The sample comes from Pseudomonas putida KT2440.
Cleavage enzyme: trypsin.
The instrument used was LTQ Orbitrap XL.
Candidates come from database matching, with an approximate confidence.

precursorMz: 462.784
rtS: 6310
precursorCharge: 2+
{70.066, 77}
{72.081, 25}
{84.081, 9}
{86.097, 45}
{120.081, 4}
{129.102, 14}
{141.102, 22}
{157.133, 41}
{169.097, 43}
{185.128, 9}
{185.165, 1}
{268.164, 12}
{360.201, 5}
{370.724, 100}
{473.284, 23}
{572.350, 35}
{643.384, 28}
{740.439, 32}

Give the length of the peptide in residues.
9 residues long.

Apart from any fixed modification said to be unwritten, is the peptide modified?
Modifications to report: none.

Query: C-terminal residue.
Arginine (R)

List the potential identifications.
AIPAVLQGR
Probability correct: 99%

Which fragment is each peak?
  360.201 y3
  473.284 y4
  572.350 y5
  643.384 y6
  740.439 y7
  370.724 y7^2+
  185.128 b2
  157.133 a2
  141.102 int PA-CO
  169.097 int PA
  268.164 int PAV
  70.066 immonium P
  72.081 immonium V
  86.097 immonium L/I

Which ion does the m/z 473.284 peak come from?
The peak at m/z 473.284 is y4: the last 4 residues (LQGR), charge 1+.

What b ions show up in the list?
b2.

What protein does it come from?
ATP-dependent RNA helicase RhlE (rhlE, Q88D48), residues 31 to 39.

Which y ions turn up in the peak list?
y3, y4, y5, y6 and y7.